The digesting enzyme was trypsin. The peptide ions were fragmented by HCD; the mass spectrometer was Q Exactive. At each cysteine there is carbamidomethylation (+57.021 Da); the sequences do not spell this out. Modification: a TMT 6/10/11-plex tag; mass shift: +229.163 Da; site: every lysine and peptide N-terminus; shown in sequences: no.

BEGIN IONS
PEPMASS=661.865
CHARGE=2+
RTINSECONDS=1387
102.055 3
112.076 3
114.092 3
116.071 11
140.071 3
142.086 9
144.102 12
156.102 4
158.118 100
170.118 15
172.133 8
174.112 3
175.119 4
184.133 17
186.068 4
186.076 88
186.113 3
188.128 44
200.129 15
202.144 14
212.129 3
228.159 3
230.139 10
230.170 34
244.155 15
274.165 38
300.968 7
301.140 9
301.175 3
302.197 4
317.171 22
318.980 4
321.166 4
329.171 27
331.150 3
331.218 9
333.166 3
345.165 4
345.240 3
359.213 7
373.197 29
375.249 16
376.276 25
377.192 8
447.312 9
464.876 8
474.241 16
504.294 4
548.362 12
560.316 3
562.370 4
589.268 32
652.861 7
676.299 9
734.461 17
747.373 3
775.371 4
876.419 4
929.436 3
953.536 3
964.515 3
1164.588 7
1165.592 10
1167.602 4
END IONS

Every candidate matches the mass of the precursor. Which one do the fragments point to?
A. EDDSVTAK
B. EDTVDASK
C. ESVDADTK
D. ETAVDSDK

Selected: A, EDDSVTAK.

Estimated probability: 99%
Interpreted peaks:
imm. E 102.055
cleaved tag 230.170
a1 331.218
b1 359.213
y1 376.276
y2 447.312
b2 474.241
y3 548.362
b3 589.268
prec-H2O 2+ 652.861
b4 676.299
y5 734.461
a5 747.373
b5 775.371
b6 876.419
b7-H2O 929.436
y7 964.515